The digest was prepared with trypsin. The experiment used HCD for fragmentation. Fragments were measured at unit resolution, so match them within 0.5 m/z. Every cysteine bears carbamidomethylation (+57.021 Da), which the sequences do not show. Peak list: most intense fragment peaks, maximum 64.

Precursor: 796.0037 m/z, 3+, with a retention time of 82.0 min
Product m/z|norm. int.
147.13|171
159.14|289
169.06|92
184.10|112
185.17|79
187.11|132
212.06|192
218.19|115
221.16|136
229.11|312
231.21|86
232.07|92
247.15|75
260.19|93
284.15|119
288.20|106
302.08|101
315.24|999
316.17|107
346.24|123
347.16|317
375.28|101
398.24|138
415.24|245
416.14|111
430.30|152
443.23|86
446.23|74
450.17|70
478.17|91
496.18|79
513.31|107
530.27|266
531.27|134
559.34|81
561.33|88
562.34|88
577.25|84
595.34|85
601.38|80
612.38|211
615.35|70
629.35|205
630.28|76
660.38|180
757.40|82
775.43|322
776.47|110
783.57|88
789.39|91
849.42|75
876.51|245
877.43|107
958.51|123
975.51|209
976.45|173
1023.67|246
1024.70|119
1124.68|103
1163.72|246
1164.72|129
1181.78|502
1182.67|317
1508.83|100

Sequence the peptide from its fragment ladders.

For precursor m/z 796.0037 and charge 3+: neutral mass 2384.989 Da.

The y series is read from the C-terminus and starts from water plus a proton (19.018):
y1 147.13: +128.11 = K/Q
y2 218.19: +71.06 = A
y3 315.24: +97.05 = P
y4 430.30: +115.06 = D
y5 559.34: +129.04 = E
y6 660.38: +101.04 = T
y7 775.43: +115.05 = D
y8 876.51: +101.08 = T
y9 1023.67: +147.16 = F
y10 1124.68: +101.01 = T
y11 1181.78: +57.10 = G
From the end of the y ladder to the whole peptide (MH+): 1204.22 = an open gap

Take a proton (1.007) as the start and read the b series from the N-terminus:
b2 229.11: +228.10 = a gap consistent with D + L/I, or E + V, or M + P, or N + N
b3 415.24: +186.13 = W
b4 530.27: +115.03 = D
b5 629.35: +99.08 = V
b6 789.39: +160.04 = C(+57.02)
b? 975.51: +186.12 = a gap consistent with W, or A + D, or E + G, or S + V

The complement of y 1181.78 lies 229.71 from b 975.51: a gap consistent with D + D, or E + T, or M + V

So far the sequence reads <gap 228.10>WDVC<gap 186.12><gap 229.71>GTFTDTEDPA(K/Q), with masses in place of the unread parts.

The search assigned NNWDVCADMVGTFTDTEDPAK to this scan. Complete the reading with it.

Gap 228.10 -> NN (228.086)
Gap 186.12 -> AD (186.064)
Gap 229.71 -> MV (230.109)
The whole peptide comes to 2384.989 Da, against 2384.989 measured.

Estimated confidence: high, 99%
Identified fragments: 147.13 [y1], 159.14 [imm. W], 212.06 [b2-NH3], 218.19 [y2], 229.11 [b2], 315.24 [y3], 398.24 [b3-NH3], 415.24 [b3], 430.30 [y4], 513.31 [b4-NH3], 530.27 [b4], 559.34 [y5], 601.38 [a5], 612.38 [b5-NH3], 629.35 [b5], 630.28 [b5 iso1], 660.38 [y6], 757.40 [y7-H2O], 775.43 [y7], 776.47 [y7 iso1], 789.39 [b6], 876.51 [y8], 877.43 [y8 iso1], 975.51 [b8], 1023.67 [y9], 1024.70 [y9 iso1], 1124.68 [y10], 1181.78 [y11], 1182.67 [y11 iso1]